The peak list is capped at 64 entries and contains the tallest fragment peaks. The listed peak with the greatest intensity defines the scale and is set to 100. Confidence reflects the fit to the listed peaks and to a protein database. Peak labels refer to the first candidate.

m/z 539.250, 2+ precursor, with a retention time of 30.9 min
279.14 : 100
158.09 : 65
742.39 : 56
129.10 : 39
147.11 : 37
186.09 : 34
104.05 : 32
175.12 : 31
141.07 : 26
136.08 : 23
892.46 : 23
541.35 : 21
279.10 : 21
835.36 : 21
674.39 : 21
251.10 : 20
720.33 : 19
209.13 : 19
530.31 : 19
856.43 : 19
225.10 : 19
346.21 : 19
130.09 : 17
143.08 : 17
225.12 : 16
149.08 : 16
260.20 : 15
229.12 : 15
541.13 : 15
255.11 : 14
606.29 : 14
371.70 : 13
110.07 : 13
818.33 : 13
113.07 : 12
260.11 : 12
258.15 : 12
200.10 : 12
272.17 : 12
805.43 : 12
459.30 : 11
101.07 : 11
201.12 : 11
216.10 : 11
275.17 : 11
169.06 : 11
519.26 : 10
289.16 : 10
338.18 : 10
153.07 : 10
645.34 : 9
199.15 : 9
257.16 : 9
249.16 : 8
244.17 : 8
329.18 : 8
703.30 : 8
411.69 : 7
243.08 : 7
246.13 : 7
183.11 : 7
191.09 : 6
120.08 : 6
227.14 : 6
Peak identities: 175.12 y1 +R | 289.16 y2 +N | 519.26 y4 +TE | 606.29 y5 +S | 720.33 y6 +N | 835.36 y7 +D | 158.09 y1-NH3 | 703.30 y6-NH3 | 818.33 y7-NH3 | 225.12 b2-H2O
Putative peptide: (ac)-SLDNSTENR - probable
PTMs: acetylation on the N-terminus
Molecular formula: C41H68N14O20
Monoisotopic mass: 1076.4734 Da
Bonds covered: 6 of 8
Protein: Hexose transporter (HGT6, Q5AD47)
Organism: Candida albicans
Neutral mass: 1076.485 Da
Order not fixed by the main ion series: S1-L2, T6-E7
Probably co-isolated: NASMSQLAQK, 2+, precursor 539.27. Ions: 147.11 y1 | 186.09 b2 | 275.17 y2 | 346.21 y3 | 459.30 y4 | 674.39 y6 | 805.43 y7 | 892.46 y8

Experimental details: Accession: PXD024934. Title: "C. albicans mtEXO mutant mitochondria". Sample origin: Candida albicans. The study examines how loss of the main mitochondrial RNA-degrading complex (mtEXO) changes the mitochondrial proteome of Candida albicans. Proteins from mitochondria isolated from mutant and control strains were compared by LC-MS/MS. Conditions of this sample: material: isolated mitochondria; extract: FASP trypsin digest. The digestion used trypsin. The peptide ions were fragmented by HCD; the mass spectrometer was LTQ Orbitrap Elite.